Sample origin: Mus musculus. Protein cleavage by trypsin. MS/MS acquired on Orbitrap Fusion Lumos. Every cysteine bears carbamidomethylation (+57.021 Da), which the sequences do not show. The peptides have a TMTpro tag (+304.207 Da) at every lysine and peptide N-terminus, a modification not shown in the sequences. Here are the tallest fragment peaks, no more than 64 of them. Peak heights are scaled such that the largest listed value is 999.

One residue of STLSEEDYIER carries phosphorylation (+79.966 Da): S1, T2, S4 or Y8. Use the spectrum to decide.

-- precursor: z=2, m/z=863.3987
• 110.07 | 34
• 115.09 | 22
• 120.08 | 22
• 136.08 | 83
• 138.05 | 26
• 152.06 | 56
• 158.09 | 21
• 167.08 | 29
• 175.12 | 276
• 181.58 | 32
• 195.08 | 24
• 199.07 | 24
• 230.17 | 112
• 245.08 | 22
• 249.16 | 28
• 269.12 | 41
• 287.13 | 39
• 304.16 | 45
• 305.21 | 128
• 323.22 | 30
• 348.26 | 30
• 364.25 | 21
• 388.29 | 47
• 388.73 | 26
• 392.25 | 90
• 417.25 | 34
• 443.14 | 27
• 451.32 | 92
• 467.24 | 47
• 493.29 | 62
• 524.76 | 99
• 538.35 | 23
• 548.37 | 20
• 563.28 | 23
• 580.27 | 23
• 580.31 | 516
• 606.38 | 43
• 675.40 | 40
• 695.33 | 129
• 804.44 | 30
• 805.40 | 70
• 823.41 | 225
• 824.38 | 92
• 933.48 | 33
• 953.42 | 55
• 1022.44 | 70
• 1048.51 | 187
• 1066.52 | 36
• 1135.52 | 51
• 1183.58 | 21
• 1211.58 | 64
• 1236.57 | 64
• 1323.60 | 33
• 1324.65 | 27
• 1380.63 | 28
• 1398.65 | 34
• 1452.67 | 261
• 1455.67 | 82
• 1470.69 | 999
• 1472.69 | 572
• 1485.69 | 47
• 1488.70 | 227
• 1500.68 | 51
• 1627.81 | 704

S4 accounts for b2 at 493.29 and b3 at 606.38, which T2 cannot do. Modification at S4 explains b1 at 392.25, b2 at 493.29 and b3 at 606.38; modification at S1 does not. With the modification on S4 there is a fit to y4 at 580.31, y5 at 695.33 and y6 at 824.38; with it on Y8 there is not. The modification is located at S4, i.e. STLS(+79.97)EEDYIER.

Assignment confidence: 0.99
Assignments:
580.31: y4
175.12: y1
1048.51: b7-H3PO4
695.33: y5
305.21: whole tag
824.38: y6
392.25: b1
136.08: imm Y
1022.44: y8-H3PO4
1211.58: b8-H3PO4
1236.57: y10-H3PO4
493.29: b2
953.42: y7
1135.52: y9-H3PO4
304.16: y2
606.38: b3
675.40: b4-H3PO4
287.13: y2-NH3
417.25: y3
933.48: b6-H3PO4
804.44: b5-H3PO4
1324.65: b9-H3PO4
563.28: y4-NH3
158.09: y1-NH3
364.25: a1